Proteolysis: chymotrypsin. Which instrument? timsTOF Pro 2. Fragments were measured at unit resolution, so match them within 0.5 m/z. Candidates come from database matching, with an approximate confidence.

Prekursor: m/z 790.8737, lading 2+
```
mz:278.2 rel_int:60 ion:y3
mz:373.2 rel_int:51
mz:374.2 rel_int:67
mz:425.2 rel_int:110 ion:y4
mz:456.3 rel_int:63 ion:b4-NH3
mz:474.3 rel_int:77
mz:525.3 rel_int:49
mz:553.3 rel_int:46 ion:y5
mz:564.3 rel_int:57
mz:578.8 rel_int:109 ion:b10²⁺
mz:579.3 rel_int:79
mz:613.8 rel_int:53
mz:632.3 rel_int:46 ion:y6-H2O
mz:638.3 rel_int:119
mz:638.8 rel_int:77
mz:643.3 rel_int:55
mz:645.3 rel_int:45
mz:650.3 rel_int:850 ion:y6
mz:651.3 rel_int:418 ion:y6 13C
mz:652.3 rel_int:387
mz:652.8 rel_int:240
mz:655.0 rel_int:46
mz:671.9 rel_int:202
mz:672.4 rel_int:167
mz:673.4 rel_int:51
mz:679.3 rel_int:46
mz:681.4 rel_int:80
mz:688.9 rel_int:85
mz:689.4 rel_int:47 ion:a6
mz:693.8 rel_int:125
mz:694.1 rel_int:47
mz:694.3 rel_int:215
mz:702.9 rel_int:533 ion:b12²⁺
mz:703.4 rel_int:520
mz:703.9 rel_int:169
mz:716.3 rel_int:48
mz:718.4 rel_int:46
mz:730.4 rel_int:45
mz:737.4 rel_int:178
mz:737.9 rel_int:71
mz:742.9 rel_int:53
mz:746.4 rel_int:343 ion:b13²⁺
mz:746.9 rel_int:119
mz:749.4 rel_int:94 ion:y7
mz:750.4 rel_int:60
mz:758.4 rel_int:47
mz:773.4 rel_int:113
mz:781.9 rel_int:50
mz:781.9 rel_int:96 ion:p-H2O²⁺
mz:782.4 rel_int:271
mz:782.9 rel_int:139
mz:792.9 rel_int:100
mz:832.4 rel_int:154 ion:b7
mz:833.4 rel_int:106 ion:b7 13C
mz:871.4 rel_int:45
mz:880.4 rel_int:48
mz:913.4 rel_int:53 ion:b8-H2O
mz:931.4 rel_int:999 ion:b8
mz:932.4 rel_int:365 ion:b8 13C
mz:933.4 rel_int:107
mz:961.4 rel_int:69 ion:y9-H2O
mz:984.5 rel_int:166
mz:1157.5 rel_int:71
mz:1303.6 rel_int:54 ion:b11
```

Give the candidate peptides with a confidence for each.
SKEKEDDVPQFTSA [secure]